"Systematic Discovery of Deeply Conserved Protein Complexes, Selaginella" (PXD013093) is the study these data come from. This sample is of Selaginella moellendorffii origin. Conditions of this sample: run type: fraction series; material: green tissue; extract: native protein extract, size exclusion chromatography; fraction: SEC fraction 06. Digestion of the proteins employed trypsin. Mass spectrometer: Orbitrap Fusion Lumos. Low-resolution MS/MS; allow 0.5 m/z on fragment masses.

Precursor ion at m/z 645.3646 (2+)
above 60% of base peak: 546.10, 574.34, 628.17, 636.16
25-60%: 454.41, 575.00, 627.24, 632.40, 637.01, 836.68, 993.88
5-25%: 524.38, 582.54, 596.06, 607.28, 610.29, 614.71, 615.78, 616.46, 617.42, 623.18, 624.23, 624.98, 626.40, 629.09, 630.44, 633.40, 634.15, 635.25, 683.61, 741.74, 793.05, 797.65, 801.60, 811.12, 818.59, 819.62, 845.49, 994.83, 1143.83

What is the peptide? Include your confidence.
* AAGPPVNQTPPLK (prob. 99%)

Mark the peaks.
y11 2+ 574.34
y10 2+ 546.10
precursor-H2O 2+ 636.16
y4 454.41
b9 836.68
y9 993.88
y12 2+ 610.29
b12 1143.83
y6 683.61
y9 isotope 994.83
b9-NH3 819.62
y7 797.65
b9-H2O 818.59

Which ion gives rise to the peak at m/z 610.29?
The signal at m/z 610.29 is annotated y12 2+: the last 12 residues (AGPPVNQTPPLK), charge 2+.

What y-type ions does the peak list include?
y4, y6, y7, y9, y10, y11 and y12.